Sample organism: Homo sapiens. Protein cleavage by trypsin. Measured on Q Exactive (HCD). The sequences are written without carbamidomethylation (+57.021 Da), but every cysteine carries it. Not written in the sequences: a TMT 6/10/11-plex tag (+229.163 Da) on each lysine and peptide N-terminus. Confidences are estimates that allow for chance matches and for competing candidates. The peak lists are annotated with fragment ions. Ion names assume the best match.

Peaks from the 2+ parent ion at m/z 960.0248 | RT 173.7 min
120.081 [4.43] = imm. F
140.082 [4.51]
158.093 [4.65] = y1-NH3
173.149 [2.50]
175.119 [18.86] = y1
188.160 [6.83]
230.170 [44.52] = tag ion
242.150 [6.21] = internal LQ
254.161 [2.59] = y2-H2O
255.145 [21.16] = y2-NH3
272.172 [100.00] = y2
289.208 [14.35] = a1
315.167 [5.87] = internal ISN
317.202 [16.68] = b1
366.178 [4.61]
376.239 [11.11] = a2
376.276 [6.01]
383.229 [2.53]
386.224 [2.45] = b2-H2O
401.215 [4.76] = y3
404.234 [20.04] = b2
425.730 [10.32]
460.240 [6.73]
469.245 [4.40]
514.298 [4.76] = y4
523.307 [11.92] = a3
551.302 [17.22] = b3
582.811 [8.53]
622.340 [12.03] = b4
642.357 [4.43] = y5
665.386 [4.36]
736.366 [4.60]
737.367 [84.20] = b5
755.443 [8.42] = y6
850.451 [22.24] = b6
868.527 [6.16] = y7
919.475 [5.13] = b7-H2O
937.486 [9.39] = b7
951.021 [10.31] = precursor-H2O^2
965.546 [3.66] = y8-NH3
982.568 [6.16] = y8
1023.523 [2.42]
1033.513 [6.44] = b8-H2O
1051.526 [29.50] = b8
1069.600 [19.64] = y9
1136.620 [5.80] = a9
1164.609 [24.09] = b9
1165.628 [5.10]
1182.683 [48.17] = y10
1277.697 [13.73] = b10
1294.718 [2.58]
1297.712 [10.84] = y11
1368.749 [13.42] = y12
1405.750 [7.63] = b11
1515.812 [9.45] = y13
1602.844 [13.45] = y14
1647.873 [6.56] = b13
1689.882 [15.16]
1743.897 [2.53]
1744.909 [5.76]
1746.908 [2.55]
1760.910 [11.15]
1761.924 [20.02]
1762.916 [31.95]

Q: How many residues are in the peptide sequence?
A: The peptide is 15 residues long.

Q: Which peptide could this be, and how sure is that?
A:
  SSFADISNLLQIEPR (99%)